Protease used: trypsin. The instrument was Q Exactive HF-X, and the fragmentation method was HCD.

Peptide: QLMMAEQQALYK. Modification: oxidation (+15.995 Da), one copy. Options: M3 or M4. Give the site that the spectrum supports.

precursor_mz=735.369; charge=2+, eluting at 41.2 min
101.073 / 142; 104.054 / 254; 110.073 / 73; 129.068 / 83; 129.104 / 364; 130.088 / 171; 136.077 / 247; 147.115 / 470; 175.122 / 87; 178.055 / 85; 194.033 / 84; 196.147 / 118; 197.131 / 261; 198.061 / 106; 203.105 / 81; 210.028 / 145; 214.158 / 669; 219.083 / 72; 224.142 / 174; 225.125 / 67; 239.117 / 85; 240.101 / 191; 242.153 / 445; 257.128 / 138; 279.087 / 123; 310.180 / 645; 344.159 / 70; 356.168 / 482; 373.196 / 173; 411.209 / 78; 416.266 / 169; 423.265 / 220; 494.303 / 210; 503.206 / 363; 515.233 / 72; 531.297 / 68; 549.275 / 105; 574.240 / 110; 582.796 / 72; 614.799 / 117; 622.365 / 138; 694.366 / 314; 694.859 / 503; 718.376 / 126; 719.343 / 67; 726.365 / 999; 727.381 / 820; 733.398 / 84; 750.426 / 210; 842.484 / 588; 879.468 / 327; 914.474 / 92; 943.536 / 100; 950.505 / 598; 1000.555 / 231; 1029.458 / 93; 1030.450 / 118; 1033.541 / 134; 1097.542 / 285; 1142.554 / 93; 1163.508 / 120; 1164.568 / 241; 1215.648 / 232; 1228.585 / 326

Answer: M4 (QLMM[+15.9949]AEQQALYK). Ion evidence (b3 at 373.196, y9²⁺ at 549.275 and y9 at 1097.542) fits M4, not M3.

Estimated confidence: 0.99
Peaks accounted for:
mz,ion
101.07,a1
104.05,M immonium
129.10,y1-H2O
130.09,y1-NH3
136.08,Y immonium
147.12,y1
214.16,a2
219.08,internal M[+15.9949]A
224.14,b2-H2O
225.13,b2-NH3
242.15,b2
257.13,internal QQ
279.09,internal MM[+15.9949]
310.18,y2
356.17,b3-NH3
373.20,b3
423.27,y3
494.30,y4
503.21,b4-NH3
549.28,y9²⁺
574.24,b5-NH3
582.80,y10-CH4SO²⁺
614.80,y10²⁺
622.37,y5
726.37,prec-H2O²⁺
733.40,y6-NH3
750.43,y6
879.47,y7
950.51,y8
1029.46,b9-H2O
1030.45,b9-NH3
1033.54,y9-CH4SO
1097.54,y9
1142.55,b10-H2O
1228.59,y10